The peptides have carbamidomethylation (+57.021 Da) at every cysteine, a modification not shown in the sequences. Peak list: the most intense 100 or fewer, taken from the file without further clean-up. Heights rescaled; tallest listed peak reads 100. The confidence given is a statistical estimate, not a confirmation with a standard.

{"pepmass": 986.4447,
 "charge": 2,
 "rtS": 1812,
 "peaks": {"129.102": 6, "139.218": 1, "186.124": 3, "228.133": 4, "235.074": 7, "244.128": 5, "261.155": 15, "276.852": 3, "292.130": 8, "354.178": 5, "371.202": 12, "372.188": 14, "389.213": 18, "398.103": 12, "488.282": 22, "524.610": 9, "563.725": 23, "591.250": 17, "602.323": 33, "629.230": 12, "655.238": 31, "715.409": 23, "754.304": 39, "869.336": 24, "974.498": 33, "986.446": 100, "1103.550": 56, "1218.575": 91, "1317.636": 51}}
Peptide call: M[Oxidation]SM[Dioxidation]KEVDEQMLNVQNK
P(correct): 90%
PTMs: oxidation on M1 and dioxidation on M3
Elemental formula: C78H134N22O31S3
Monoisotopic mass: 1970.8747 Da
Backbone bonds with an ion: 12 of 15
Order not shown by the fragments: M1-S2, K4-E5, N15-K16
Explained peaks: 129.102 = y1-H2O, 228.133 = int. LN, 235.074 = b2, 244.128 = y2-NH3, 261.155 = y2, 292.130 = int. M[Dioxidation]K, 371.202 = y3-H2O, 372.188 = y3-NH3, 389.213 = y3, 398.103 = b3, 488.282 = y4, 563.725 = b9²⁺, 602.323 = y5, 655.238 = b5, 715.409 = y6, 754.304 = b6, 869.336 = b7, 974.498 = y8, 986.446 = precursor²⁺, 1103.550 = y9, 1218.575 = y10, 1317.636 = y11

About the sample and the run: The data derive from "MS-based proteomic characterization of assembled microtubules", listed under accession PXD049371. Source organism: Bos taurus. Sample conditions: material: purified brain tubulin; treatment: none (purified tubulin). Enzymatic digestion was performed using trypsin. Run on Q Exactive HF.